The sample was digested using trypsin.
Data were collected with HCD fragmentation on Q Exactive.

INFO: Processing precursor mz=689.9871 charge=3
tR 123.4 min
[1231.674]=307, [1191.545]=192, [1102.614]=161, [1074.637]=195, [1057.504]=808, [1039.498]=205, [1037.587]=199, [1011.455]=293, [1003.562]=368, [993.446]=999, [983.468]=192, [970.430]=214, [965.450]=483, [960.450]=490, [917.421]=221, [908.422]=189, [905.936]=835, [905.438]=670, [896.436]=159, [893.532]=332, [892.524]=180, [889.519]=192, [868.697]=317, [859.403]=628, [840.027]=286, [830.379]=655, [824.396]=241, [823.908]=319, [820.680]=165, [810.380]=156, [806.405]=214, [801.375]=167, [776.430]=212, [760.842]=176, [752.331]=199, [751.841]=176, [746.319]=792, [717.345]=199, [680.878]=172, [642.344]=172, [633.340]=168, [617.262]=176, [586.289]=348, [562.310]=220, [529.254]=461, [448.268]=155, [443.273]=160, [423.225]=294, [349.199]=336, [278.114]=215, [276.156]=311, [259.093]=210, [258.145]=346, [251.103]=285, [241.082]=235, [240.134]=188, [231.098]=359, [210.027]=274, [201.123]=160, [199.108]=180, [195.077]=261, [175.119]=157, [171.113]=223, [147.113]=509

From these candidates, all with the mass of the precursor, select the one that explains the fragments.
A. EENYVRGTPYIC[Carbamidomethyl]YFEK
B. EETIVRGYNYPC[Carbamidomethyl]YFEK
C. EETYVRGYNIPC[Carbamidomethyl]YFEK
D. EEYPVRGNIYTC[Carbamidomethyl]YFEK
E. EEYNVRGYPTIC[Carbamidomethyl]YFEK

E, that is, EEYNVRGYPTIC[Carbamidomethyl]YFEK.

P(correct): 99%
Ion assignments: 147.113 -> y1 | 276.156 -> y2 | 423.225 -> y3 | 586.289 -> y4 | 746.319 -> y5 | 859.403 -> y6 | 960.450 -> y7 | 1057.504 -> y8 | 529.254 -> y8++ | 717.345 -> y11++ | 823.908 -> y13++ | 905.438 -> y14++ | 259.093 -> b2 | 1011.455 -> b8 | 258.145 -> y2-H2O | 1039.498 -> y8-H2O | 896.436 -> y14-H2O++ | 241.082 -> b2-H2O | 617.262 -> b5-H2O | 830.379 -> b7-H2O | 993.446 -> b8-H2O | 1191.545 -> b10-H2O | 231.098 -> a2 | 171.113 -> internal PT-CO | 199.108 -> internal PT | 278.114 -> internal YN | 905.936 -> y14++ iso1